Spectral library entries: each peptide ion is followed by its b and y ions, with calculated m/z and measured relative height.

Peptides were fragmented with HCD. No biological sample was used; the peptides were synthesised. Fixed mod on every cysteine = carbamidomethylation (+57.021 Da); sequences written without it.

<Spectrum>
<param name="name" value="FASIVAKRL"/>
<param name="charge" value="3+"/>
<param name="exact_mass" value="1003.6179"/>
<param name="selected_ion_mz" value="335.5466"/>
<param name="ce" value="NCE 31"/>
<mz>132.102 219.113 244.171 288.203 293.705 306.145 350.247 393.763 416.298 429.282 487.335 586.404 699.488 786.520</mz>
<RelativeIntensity>3 6 3 5 15 4 6 7 16 4 71 100 13 7</RelativeIntensity>
<ann>"y_1" "b_2" "y_4 2+" "y_2" "y_5 2+" "b_3" "y_6 2+" "y_7 2+" "y_3" "y_8 2+" "y_4" "y_5" "y_6" "y_7"</ann>
</Spectrum>

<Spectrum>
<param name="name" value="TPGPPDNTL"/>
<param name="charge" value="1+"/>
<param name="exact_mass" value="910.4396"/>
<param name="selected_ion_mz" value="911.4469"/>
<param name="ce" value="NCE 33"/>
<mz>199.108 256.129 353.182 559.272 565.262 656.325 679.305 713.346 780.352 810.399</mz>
<RelativeIntensity>6 7 9 16 9 100 6 23 4 26</RelativeIntensity>
<ann>"b_2" "b_3" "b_4" "y_5" "b_6" "y_6" "b_7" "y_7" "b_8" "y_8"</ann>
</Spectrum>

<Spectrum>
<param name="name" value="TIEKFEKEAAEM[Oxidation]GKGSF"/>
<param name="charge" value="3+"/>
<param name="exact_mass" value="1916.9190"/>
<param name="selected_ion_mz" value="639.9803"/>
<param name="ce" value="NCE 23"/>
<mz>166.086 215.139 253.118 310.140 344.182 386.171 438.235 472.277 495.256 503.266 521.729 538.785 574.303 638.825 642.292 650.298 712.342 723.832 748.388 771.334 787.880 804.901 833.411 842.371 852.401 876.927 913.408 1042.451</mz>
<RelativeIntensity>29 49 7 5 10 9 4 5 13 14 8 22 14 19 25 16 12 40 12 15 37 18 11 16 100 17 7 7</RelativeIntensity>
<ann>"y_1" "b_2" "y_2" "y_3" "b_3" "y_7 2+" "y_4" "b_4" "y_5" "b_8 2+" "y_10 2+" "b_9 2+" "b_10 2+" "b_11 2+" "y_6" "y_12 2+" "b_12 2+" "y_13 2+" "b_6" "y_7" "y_14 2+" "b_14 2+" "b_15 2+" "y_8" "y_15 2+" "b_16 2+" "y_9" "y_10"</ann>
</Spectrum>

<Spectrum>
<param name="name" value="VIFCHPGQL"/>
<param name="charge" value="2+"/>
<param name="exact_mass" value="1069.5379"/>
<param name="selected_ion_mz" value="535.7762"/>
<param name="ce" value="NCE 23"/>
<mz>132.102 213.160 360.228 414.235 429.700 470.229 486.242 520.259 551.294 657.318 711.324 858.393 939.451 971.477</mz>
<RelativeIntensity>2 47 3 10 19 7 8 1 5 4 12 100 3 7</RelativeIntensity>
<ann>"y_1" "b_2" "b_3" "y_4" "y_7 2+" "b_8 2+" "y_8 2+" "b_4" "y_5" "b_5" "y_6" "y_7" "b_8" "y_8"</ann>
</Spectrum>

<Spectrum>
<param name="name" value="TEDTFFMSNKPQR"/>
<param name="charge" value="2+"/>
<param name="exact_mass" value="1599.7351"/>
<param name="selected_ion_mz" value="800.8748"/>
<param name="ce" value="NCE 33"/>
<mz>175.119 231.098 303.178 346.124 365.204 400.230 430.724 447.172 504.258 528.325 577.792 594.241 628.316 642.368 685.830 729.400 741.309 750.351 860.441 1007.509 1154.578 1255.625 1370.652</mz>
<RelativeIntensity>18 40 5 38 2 69 5 28 14 15 15 11 20 19 22 68 6 5 80 100 41 16 25</RelativeIntensity>
<ann>"y_1" "b_2" "y_2" "b_3" "y_6 2+" "y_3" "y_7 2+" "b_4" "y_8 2+" "y_4" "y_9 2+" "b_5" "y_10 2+" "y_5" "y_11 2+" "y_6" "b_6" "y_12 2+" "y_7" "y_8" "y_9" "y_10" "y_11"</ann>
</Spectrum>

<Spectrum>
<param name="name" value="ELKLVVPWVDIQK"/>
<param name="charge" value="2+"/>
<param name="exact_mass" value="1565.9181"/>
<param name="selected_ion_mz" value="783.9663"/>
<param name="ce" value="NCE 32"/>
<mz>147.113 243.134 275.171 371.229 388.255 443.245 484.313 503.282 583.381 602.351 662.903 682.450 719.445 788.430 885.483 984.551 1083.620 1179.677 1196.704 1324.799</mz>
<RelativeIntensity>3 3 7 8 9 1 27 15 16 8 9 14 1 5 100 39 28 2 19 2</RelativeIntensity>
<ann>"y_1" "b_2" "y_2" "b_3" "y_3" "y_7 2+" "b_4" "y_4" "b_5" "y_5" "y_11 2+" "b_6" "y_12 2+" "y_6" "y_7" "y_8" "y_9" "b_10" "y_10" "y_11"</ann>
</Spectrum>

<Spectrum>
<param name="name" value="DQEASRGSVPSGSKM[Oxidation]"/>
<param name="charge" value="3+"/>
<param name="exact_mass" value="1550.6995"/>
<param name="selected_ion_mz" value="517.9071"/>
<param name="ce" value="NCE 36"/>
<mz>166.053 244.093 294.148 311.647 372.667 373.135 381.180 416.183 438.202 511.258 525.234 554.774 586.271 590.293 622.286 654.814 744.327 831.359 930.428</mz>
<RelativeIntensity>20 38 10 100 2 8 4 5 15 2 32 8 2 20 63 35 1 17 18</RelativeIntensity>
<ann>"y_1" "b_2" "y_2" "y_6 2+" "b_7 2+" "b_3" "y_3" "b_8 2+" "y_4" "y_10 2+" "y_5" "y_11 2+" "b_12 2+" "y_12 2+" "y_6" "y_13 2+" "b_7" "b_8" "b_9"</ann>
</Spectrum>

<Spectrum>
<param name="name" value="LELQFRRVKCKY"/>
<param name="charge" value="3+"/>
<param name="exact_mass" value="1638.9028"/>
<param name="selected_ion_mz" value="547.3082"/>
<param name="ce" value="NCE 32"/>
<mz>182.081 243.134 310.176 470.207 472.277 578.824 585.859 642.853 665.874 699.395 729.922 763.917</mz>
<RelativeIntensity>39 27 8 4 8 2 16 12 10 90 78 100</RelativeIntensity>
<ann>"y_1" "b_2" "y_2" "y_3" "b_7 2+" "y_8 2+" "b_9 2+" "y_9 2+" "b_10 2+" "y_10 2+" "b_11 2+" "y_11 2+"</ann>
</Spectrum>

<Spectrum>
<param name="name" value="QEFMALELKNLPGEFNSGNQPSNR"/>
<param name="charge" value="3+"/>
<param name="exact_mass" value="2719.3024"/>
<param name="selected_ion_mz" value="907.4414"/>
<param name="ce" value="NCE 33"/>
<mz>175.119 237.127 258.108 289.162 376.194 405.177 473.247 536.217 601.305 607.254 702.319 715.348 720.339 758.861 772.370 849.381 859.402 879.930 936.472 962.465 973.445 1057.535 1120.513 1232.108 1249.556 1306.577 1403.630 1516.714 1630.757 1758.852</mz>
<RelativeIntensity>19 2 38 5 7 31 90 3 12 5 24 10 2 2 33 4 40 4 4 3 36 2 28 2 8 20 100 10 10 2</RelativeIntensity>
<ann>"y_1" "y_4 2+" "b_2" "y_2" "y_3" "b_3" "y_4" "b_4" "y_5" "b_5" "y_13 2+" "y_6" "b_6" "y_14 2+" "y_7" "b_7" "y_8" "y_16 2+" "y_17 2+" "b_8" "y_9" "y_19 2+" "y_10" "y_22 2+" "y_11" "y_12" "y_13" "y_14" "y_15" "y_16"</ann>
</Spectrum>

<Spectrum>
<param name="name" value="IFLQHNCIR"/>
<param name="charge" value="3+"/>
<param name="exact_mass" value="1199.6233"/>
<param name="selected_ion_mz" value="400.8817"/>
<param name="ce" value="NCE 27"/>
<mz>175.119 261.160 288.203 350.171 414.201 448.234 470.743 544.277 562.277 699.336 827.394 913.435 940.478</mz>
<RelativeIntensity>10 17 3 48 14 10 57 100 37 70 27 1 2</RelativeIntensity>
<ann>"y_1" "b_2" "y_2" "y_5 2+" "y_6 2+" "y_3" "y_7 2+" "y_8 2+" "y_4" "y_5" "y_6" "b_7" "y_7"</ann>
</Spectrum>

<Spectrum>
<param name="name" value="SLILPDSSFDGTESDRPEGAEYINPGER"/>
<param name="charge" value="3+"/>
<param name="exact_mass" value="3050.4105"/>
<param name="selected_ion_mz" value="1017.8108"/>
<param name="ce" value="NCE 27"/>
<mz>175.119 201.123 314.207 427.292 458.236 744.365 845.395 848.426 988.951 1046.464 1105.527 1119.999 1163.515 1207.031 1264.544 1313.070 1369.612 1426.155</mz>
<RelativeIntensity>1 23 54 9 1 4 3 1 16 5 1 5 5 13 4 100 13 3</RelativeIntensity>
<ann>"y_1" "b_2" "b_3" "b_4" "y_4" "y_13 2+" "y_15 2+" "y_7" "y_18 2+" "y_19 2+" "y_10" "y_20 2+" "y_21 2+" "y_22 2+" "y_23 2+" "y_24 2+" "y_25 2+" "y_26 2+"</ann>
</Spectrum>

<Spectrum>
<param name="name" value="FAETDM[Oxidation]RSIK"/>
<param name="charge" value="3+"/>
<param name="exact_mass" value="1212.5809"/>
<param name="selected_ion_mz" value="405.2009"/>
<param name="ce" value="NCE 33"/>
<mz>147.113 219.113 260.197 325.686 347.229 348.155 383.200 433.724 498.245 503.330 533.763 650.365 765.392 866.440</mz>
<RelativeIntensity>100 44 10 37 8 2 13 41 34 9 50 23 17 24</RelativeIntensity>
<ann>"y_1" "b_2" "y_2" "y_5 2+" "y_3" "b_3" "y_6 2+" "y_7 2+" "y_8 2+" "y_4" "y_9 2+" "y_5" "y_6" "y_7"</ann>
</Spectrum>

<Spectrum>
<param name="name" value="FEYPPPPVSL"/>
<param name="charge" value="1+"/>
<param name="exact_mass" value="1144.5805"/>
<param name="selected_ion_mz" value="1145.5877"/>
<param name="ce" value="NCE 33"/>
<mz>219.134 277.118 415.255 440.182 512.308 537.234 609.361 634.287 706.413 731.340 869.477</mz>
<RelativeIntensity>2 11 12 3 100 5 84 5 85 1 1</RelativeIntensity>
<ann>"y_2" "b_2" "y_4" "b_3" "y_5" "b_4" "y_6" "b_5" "y_7" "b_6" "y_8"</ann>
</Spectrum>

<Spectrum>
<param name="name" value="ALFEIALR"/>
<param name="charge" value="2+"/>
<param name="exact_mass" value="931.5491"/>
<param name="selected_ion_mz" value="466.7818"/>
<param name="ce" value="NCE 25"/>
<mz>175.119 185.128 288.203 332.197 359.240 374.721 431.263 461.239 472.324 574.324 601.367 748.435 861.519</mz>
<RelativeIntensity>5 47 6 9 26 43 4 8 57 1 49 100 1</RelativeIntensity>
<ann>"y_1" "b_2" "y_2" "b_3" "y_3" "y_6 2+" "y_7 2+" "b_4" "y_4" "b_5" "y_5" "y_6" "y_7"</ann>
</Spectrum>